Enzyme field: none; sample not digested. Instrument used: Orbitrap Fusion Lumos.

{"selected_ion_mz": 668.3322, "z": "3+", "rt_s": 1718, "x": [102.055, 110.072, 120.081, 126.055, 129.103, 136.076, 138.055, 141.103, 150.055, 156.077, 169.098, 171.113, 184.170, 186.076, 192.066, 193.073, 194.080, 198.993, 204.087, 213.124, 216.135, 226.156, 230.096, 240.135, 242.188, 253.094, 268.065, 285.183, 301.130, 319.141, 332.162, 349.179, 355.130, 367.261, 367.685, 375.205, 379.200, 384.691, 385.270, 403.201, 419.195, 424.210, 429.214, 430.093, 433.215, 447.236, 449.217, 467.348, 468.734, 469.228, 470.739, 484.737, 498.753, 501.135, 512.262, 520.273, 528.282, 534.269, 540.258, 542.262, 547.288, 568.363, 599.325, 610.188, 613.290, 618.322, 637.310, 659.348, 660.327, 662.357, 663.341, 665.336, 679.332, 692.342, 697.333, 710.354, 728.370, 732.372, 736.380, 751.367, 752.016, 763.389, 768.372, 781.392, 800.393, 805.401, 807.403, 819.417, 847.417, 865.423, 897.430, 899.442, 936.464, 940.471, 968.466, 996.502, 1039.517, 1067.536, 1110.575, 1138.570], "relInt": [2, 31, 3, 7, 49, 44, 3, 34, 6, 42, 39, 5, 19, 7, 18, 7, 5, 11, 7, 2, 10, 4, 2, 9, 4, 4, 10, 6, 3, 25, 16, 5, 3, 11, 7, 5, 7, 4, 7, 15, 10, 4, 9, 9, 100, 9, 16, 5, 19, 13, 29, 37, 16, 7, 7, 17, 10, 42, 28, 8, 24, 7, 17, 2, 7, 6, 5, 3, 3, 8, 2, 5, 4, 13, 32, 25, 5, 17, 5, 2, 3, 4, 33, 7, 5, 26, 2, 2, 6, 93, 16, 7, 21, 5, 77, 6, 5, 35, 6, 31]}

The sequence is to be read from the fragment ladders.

The uncharged mass of the precursor at m/z 668.3322 (3+) is 2001.975 Da.

From a start of water plus a proton (19.018), the y ions read from the C-terminal end:
y1 156.077: +137.059 = H
y2 319.141: +163.064 = Y
y3 447.236: +128.095 = K
y4 534.269: +87.033 = S
y5 697.333: +163.064 = Y
y6 768.372: +71.039 = A
y7 865.423: +97.051 = P
y8 936.464: +71.041 = A
From the last y ion up to MH+: 1066.52 = an unread stretch

The b ions, taken from the N-terminus, build up from a proton (1.007):
b2 169.098: +168.091 = tentatively A + P, order unknown
b3 240.135: +71.037 = A
b4 403.201: +163.066 = Y
b5 540.258: +137.057 = H
b6 637.310: +97.052 = P
b8 805.401: +168.091 = tentatively A + P, order unknown
b9 968.466: +163.065 = Y
b10 1067.536: +99.070 = V
b11 1138.570: +71.034 = A

Together the steps give <gap 168.091>AYHP<gap 168.091>YVAPAYSKYH, with each open stretch written as its mass.

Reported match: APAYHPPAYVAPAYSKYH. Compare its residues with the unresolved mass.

168.091 Da is AP, whose residues add up to 168.090.
168.091 Da is PA, whose residues add up to 168.090.
Calculated mass 2001.974 Da; observed 2001.975 Da.

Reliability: 0.99
Annotated peaks: immonium H 110.072, immonium Y 136.076, a2 141.103, y1 156.077, b2 169.098, internal-VA 171.113, internal-SK 216.135, b3 240.135, y2-H2O 301.130, y2 319.141, internal-PAY 332.162, b7++ 367.685, a4 375.205, internal-YSK 379.200, y6++ 384.691, b4 403.201, internal-PAYS 419.195, y7-H2O++ 424.210, internal-PPAY 429.214, y7++ 433.215, y3 447.236, y8++ 468.734, b9++ 484.737, a5 512.262, internal-PPAYV 528.282, y4 534.269, b5 540.258, internal-YSKY 542.262, internal-PAYSK 547.288, internal-PPAYVA 599.325, b12++ 618.322, b6 637.310, y5 697.333, internal-PAYSKY 710.354, y13++ 732.372, y6 768.372, b8 805.401, y7-H2O 847.417, y7 865.423, y8 936.464, a9 940.471, b9 968.466, b10 1067.536, a11 1110.575, b11 1138.570